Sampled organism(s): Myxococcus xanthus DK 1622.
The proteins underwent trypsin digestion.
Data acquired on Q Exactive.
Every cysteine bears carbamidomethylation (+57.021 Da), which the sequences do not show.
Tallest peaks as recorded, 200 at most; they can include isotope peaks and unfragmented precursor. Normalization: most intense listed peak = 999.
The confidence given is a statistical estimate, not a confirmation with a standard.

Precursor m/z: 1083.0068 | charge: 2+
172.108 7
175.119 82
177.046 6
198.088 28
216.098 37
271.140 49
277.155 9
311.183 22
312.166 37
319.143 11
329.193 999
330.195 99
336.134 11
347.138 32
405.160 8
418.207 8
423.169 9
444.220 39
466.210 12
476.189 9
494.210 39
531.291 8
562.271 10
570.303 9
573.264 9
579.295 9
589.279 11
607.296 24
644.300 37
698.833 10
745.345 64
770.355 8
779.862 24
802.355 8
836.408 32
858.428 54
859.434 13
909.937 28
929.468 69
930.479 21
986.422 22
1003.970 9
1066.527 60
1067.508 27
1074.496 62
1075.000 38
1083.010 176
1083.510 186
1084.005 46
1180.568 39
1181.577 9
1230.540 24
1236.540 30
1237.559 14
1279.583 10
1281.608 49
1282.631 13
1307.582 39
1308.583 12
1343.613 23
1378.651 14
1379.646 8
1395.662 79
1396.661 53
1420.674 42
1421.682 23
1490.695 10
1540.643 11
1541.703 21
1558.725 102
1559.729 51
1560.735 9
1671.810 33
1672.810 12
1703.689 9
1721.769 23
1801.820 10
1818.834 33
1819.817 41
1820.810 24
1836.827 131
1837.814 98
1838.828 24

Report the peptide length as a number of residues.
20 residues.

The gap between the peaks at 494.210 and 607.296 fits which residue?
The gap comes to 113.086. The residue that fits is leucine or isoleucine (L/I), residue mass 113.084.

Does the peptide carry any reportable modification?
The answer is no.

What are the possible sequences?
{"ASGMFLYNTNHALTAEDPGR": "near certain, 99%"}

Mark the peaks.
175.119 (y1), 329.193 (y3), 444.220 (y4), 573.264 (y5), 644.300 (y6), 745.345 (y7), 858.428 (y8), 929.468 (y9), 1066.527 (y10), 1180.568 (y11), 1281.608 (y12), 1395.662 (y13), 1558.725 (y14), 779.862 (y14^2), 1671.810 (y15), 836.408 (y15^2), 909.937 (y16^2), 1003.970 (y18^2), 216.098 (b3), 347.138 (b4), 494.210 (b5), 607.296 (b6), 770.355 (b7), 1236.540 (b11), 1307.582 (b12), 1420.674 (b13), 1836.827 (b17), 311.183 (y3-18), 312.166 (y3-17), 1541.703 (y14-17), 198.088 (b3-18), 476.189 (b5-18), 589.279 (b6-18), 319.143 (a4), 466.210 (a5), 579.295 (a6), 1279.583 (a12), 1074.496 (prec-17^2), 1083.010 (prec^2), 277.155 (LY internal), 423.169 (SGMF internal), 330.195 (y3 iso1), 859.434 (y8 iso1), 930.479 (y9 iso1), 1075.000 (prec-17^2 iso1), 1083.510 (prec^2 iso1), 1084.005 (prec^2 iso2), 1181.577 (y11 iso1), 1308.583 (b12 iso1), 1396.661 (y13 iso1), 1421.682 (b13 iso1), 1559.729 (y14 iso1), 1560.735 (y14 iso2), 1672.810 (y15 iso1)